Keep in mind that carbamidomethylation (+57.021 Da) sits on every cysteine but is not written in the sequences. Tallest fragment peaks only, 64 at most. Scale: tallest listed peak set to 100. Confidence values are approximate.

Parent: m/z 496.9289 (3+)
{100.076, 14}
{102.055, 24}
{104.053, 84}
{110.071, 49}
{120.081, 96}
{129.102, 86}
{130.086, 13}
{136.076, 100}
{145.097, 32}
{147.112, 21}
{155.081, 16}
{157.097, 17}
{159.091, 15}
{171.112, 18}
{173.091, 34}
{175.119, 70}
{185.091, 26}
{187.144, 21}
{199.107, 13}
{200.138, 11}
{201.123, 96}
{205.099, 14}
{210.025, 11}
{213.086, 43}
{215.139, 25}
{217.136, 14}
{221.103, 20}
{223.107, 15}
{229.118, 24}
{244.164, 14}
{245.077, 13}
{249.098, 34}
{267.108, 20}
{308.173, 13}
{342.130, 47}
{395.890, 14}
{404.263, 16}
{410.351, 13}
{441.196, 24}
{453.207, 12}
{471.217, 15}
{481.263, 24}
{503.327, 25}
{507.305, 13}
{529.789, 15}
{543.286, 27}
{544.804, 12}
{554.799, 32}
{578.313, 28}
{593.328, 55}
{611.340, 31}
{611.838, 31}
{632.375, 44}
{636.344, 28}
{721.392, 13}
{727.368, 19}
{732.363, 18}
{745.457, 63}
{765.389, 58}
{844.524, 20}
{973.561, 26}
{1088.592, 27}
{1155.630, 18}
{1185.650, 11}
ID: ATMPDEVLEVTKR
Probability correct: 99%
Elemental formula: C63H109N17O22S
Calculated monoisotopic mass: 1487.7654 Da
Precursor mass error: -0.3 ppm
Explained intensity: 35%
Bonds covered: 10 of 12
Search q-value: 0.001
Precursor neutral mass: 1487.765 Da
Ions assigned:
{100.076, 14} (none)
{102.055, 24} (imm E)
{104.053, 84} (imm M)
{110.071, 49} (none)
{120.081, 96} (none)
{129.102, 86} (none)
{130.086, 13} (none)
{136.076, 100} (none)
{145.097, 32} (a2)
{147.112, 21} (none)
{155.081, 16} (b2-H2O)
{157.097, 17} (none)
{159.091, 15} (none)
{171.112, 18} (none)
{173.091, 34} (b2)
{175.119, 70} (y1)
{185.091, 26} (none)
{187.144, 21} (none)
{199.107, 13} (none)
{200.138, 11} (none)
{201.123, 96} (none)
{205.099, 14} (none)
{210.025, 11} (none)
{213.086, 43} (none)
{215.139, 25} (none)
{217.136, 14} (none)
{221.103, 20} (none)
{223.107, 15} (none)
{229.118, 24} (none)
{244.164, 14} (none)
{245.077, 13} (none)
{249.098, 34} (none)
{267.108, 20} (none)
{308.173, 13} (y5-NH3++)
{342.130, 47} (int(PDE))
{395.890, 14} (y10+++)
{404.263, 16} (y3)
{410.351, 13} (none)
{441.196, 24} (int(PDEV))
{453.207, 12} (none)
{471.217, 15} (none)
{481.263, 24} (none)
{503.327, 25} (y4)
{507.305, 13} (none)
{529.789, 15} (none)
{543.286, 27} (none)
{544.804, 12} (y9++)
{554.799, 32} (none)
{578.313, 28} (none)
{593.328, 55} (y10++)
{611.340, 31} (none)
{611.838, 31} (none)
{632.375, 44} (y5)
{636.344, 28} (none)
{721.392, 13} (none)
{727.368, 19} (none)
{732.363, 18} (none)
{745.457, 63} (y6)
{765.389, 58} (none)
{844.524, 20} (y7)
{973.561, 26} (y8)
{1088.592, 27} (y9)
{1155.630, 18} (none)
{1185.650, 11} (y10)

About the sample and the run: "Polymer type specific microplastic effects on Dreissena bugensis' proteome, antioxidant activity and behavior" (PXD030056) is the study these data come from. Sample source (organism): Dreissena rostriformis bugensis. Conditions of this sample: material: digestive gland. The sample was digested using trypsin. Tandem mass spectra were obtained on Q Exactive HF-X.